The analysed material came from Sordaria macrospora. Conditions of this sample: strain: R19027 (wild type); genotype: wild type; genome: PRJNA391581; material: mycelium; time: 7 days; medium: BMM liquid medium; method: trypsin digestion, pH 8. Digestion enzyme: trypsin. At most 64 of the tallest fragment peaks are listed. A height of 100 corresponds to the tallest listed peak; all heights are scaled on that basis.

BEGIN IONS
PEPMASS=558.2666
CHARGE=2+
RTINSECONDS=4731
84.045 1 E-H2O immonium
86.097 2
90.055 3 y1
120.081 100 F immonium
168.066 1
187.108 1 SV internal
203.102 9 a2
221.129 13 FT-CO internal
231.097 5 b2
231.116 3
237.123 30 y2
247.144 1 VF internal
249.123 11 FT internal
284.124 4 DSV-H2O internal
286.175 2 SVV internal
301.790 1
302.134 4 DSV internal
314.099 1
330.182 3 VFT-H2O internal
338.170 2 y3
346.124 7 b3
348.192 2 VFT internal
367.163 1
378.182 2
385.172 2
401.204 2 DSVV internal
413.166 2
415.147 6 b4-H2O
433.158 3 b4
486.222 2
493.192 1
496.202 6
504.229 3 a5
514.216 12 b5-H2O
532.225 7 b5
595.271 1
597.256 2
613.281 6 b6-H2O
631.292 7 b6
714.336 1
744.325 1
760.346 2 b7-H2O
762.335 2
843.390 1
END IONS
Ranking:
1. TEDSVVFTFA | 99%
Modifications: none; Formula: C51H74N10O18; Mass error: +0.4 ppm; Protein's organism: Sordaria macrospora; Measured neutral mass: 1114.519 Da; Peptide ends: one end was not made by the enzyme; Residues whose order the peaks leave open: T1-E2